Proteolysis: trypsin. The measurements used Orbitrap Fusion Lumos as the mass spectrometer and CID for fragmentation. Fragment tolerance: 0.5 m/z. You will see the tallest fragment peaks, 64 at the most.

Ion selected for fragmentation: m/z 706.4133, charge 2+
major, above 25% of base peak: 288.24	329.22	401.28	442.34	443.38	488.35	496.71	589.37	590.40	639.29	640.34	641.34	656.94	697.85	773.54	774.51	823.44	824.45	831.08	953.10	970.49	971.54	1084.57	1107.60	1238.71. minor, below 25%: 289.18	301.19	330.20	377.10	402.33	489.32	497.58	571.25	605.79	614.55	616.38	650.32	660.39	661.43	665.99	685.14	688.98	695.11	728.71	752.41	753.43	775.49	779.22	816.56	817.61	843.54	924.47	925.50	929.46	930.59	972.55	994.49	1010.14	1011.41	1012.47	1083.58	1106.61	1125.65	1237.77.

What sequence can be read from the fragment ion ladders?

A neutral mass of 1410.812 Da follows from the precursor at m/z 706.4133 with charge 2+.

The y ladder begins at 19.018 (water plus a proton) and is read from the C-terminus:
y2 288.24: +269.22 = maybe L/I + R; order not shown
y3 401.28: +113.04 = L/I
y4 488.35: +87.07 = S
y? 639.29: +150.94 = an unassigned stretch
y? 752.41: +113.12 = L/I
y? 823.44: +71.03 = A
y? 970.49: +147.05 = F
y? 1083.58: +113.09 = L/I
Step from the final y ion to the whole peptide (MH+): 328.24 = V with the terminal +229.16

b ladder as read from the N-terminus, with a proton (1.007) as the base:
b1 329.22: +328.21 = V with the terminal +229.16
b2 442.34: +113.12 = L/I
b3 589.37: +147.03 = F
b4 660.39: +71.02 = A
b5 773.54: +113.15 = L/I
b? 924.47: +150.93 = an unassigned stretch
b? 1011.41: +86.94 = S
b? 1237.77: +226.36 = maybe E + P, or L/I + L/I; order not shown
Step from the last b ion to MH+ less water: 156.04 = R

The complement of y 288.24 lies 113.18 from b 1237.77: L/I

So far the sequence reads (+229.16)-VLFAL<gap 150.93>SLLR, with masses in place of the unread parts. Each L may be isoleucine.

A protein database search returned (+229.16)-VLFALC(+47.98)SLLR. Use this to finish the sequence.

Gap 150.93 -> C(+47.98) (150.994)
Its calculated mass is 1410.811 Da, and the precursor gives 1410.812.

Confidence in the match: probable, 90%
Fragment assignments: y2 at 288.24 | a1 at 301.19 | b1 at 329.22 | y3 at 401.28 | b2 at 442.34 | y4 at 488.35 | b3 at 589.37 | y5 at 639.29 | b4 at 660.39 | y6 at 752.41 | b5 at 773.54 | y7 at 823.44 | b6 at 924.47 | y8 at 970.49 | b7 at 1011.41 | y9 at 1083.58 | b8-H2O at 1106.61 | b9 at 1237.77